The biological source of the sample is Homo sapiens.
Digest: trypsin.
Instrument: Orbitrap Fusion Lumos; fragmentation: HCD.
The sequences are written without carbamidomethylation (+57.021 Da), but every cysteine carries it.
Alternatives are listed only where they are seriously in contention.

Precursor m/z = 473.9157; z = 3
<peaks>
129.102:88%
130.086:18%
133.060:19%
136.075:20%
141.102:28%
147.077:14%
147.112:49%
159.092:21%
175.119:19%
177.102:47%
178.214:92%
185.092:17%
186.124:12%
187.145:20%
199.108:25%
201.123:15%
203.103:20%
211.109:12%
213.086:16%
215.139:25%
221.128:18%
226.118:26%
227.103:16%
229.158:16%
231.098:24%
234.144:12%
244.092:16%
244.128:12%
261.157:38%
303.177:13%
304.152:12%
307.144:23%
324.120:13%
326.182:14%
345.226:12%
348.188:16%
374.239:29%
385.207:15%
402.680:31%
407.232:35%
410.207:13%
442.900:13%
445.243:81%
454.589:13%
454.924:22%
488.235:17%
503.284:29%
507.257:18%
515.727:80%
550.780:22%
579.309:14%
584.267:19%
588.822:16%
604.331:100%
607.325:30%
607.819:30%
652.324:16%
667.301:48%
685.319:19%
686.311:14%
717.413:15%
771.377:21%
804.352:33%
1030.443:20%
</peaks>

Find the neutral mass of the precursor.
1418.725 Da, calculated as (m/z − 1.00728) × 3.

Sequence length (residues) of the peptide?
Residue count: 11.

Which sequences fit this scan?
1. ETEK(+114.04)TLTELNK, secure, 99%

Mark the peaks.
y1-18 (129.102), y1-17 (130.086), y1 (147.112), a2 (203.103), b2-18 (213.086), b2 (231.098), y2-17 (244.128), y2 (261.157), y3 (374.239), y4 (503.284), b4-18 (584.267), y5 (604.331), b5-18 (685.319), b5-17 (686.311), y6 (717.413)